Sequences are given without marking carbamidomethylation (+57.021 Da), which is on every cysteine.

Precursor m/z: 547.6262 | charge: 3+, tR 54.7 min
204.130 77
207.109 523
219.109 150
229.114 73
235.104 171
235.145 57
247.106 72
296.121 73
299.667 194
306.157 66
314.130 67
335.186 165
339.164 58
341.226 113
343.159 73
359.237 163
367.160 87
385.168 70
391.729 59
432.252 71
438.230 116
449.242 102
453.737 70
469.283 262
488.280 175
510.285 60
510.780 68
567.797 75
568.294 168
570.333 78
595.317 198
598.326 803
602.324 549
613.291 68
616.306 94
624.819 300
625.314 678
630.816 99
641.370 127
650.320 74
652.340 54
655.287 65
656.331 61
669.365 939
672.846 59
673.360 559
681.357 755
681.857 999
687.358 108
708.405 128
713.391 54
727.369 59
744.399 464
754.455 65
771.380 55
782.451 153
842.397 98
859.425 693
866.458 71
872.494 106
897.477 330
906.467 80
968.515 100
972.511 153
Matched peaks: 235.145: b(4)^2; 299.667: b(5)^2; 335.186: b(6)^2; 341.226: b(3); 359.237: y(3); 391.729: b(7)^2; 449.242: b(8)^2; 469.283: b(4); 488.280: y(4); 568.294: b(11)-H2O^2; 570.333: a(5); 598.326: b(5); 602.324: y(5); 641.370: a(6); 652.340: b(6)-NH3; 656.331: y(6)-NH3; 669.365: b(6); 673.360: y(6); 727.369: y(7)-NH3; 744.399: y(7); 754.455: a(7); 782.451: b(7); 842.397: y(8)-NH3; 859.425: y(8); 897.477: b(8); 968.515: b(9); 972.511: y(9)
Top hit: RLAQEALDAANEALR - very strong
Calculated monoisotopic mass: 1639.8642 Da
Precursor mass error: -4.5 ppm
Bond coverage: 10 of 14
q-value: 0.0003
From protein: Phage particle protein (gp38, A9J7C7)
Residues: 127-141
Organism: Pseudomonas phage
Observed mass: 1639.857 Da
Residues the ladder does not order: R1-A3, A13-R15

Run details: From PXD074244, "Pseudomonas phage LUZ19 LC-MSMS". The sample comes from Pseudomonas phage LUZ19. Digestion: trypsin. The mass spectrometer used for acquisition was impact II.